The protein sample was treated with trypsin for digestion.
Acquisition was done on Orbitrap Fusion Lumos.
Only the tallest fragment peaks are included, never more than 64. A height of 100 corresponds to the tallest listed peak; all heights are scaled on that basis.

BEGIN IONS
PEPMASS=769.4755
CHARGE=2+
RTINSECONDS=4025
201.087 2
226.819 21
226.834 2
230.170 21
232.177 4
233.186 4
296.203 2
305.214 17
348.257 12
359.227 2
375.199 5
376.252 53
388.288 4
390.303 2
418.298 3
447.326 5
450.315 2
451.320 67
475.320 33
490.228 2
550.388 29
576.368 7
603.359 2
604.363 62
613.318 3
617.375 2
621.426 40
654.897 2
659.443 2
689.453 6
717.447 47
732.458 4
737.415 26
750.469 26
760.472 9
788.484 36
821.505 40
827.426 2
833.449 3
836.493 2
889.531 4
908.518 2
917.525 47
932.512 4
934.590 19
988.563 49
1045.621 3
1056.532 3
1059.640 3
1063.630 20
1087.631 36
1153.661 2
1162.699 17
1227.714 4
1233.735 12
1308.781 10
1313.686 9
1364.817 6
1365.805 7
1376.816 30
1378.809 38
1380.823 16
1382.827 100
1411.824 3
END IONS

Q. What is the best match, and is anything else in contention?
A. (+304.21)-AVEIAEAVK(+304.21) - 99%

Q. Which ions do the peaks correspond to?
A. 201.087 internal-AE, 305.214 cleaved tag, 348.257 a1, 376.252 b1, 447.326 a2, 451.320 y1, 475.320 b2, 550.388 y2, 576.368 a3, 604.363 b3, 621.426 y3, 689.453 a4, 717.447 b4, 732.458 y4-H2O, 750.469 y4, 760.472 prec-H2O++, 788.484 b5, 821.505 y5, 889.531 a6, 917.525 b6, 934.590 y6, 988.563 b7, 1045.621 y7-H2O, 1059.640 a8, 1063.630 y7, 1087.631 b8, 1162.699 y8

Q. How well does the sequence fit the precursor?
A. Theory gives m/z 769.4759; the error is then -0.5 ppm.

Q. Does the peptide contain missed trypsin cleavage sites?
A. None were missed.

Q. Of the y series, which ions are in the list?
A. y1, y2, y3, y4, y5, y6, y7 and y8.